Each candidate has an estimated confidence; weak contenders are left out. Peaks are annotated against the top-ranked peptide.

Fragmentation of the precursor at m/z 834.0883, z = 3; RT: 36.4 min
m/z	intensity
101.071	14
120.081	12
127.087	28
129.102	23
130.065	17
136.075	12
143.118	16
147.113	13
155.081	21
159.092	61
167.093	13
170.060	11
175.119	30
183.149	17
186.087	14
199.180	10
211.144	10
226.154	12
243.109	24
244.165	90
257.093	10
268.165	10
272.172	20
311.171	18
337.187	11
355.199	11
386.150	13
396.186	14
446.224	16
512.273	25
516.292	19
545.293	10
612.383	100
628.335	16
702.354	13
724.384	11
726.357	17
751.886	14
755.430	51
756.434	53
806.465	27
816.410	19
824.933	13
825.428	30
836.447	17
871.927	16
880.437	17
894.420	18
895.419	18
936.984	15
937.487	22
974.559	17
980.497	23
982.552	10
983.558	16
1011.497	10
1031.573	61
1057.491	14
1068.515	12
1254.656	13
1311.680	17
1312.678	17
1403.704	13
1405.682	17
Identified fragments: y5 612.38; y8 1031.57; immonium W 159.09; y1 175.12; y6 806.47; y16^2 980.50; y15^2+i 937.49; y8^2 516.29; y13^2 816.41; y14^2 880.44; y14-NH3^2 871.93; y15^2 936.98; y12^2 751.89; immonium Q 101.07; y11 1403.70; y11^2 702.35; SGPL internal 355.20; GPL internal 268.17
Likeliest peptide: WSGPLSLQEVDEQPQH(cam)PLQVR, probability 0.90
Modified residues: carbamidomethylation on H16; Elemental formula: C110H170N32O35; Calculated monoisotopic mass: 2499.2506 Da; Precursor mass error: -3.0 ppm; Share of listed intensity explained: 36%; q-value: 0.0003; Neutral mass: 2499.243 Da

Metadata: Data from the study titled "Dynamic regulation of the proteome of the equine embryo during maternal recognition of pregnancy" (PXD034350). The sample was taken from Equus caballus. Sample conditions: material: embryo (conceptus). For digestion, trypsin was used. Instrument: Q Exactive HF (fragmentation by HCD).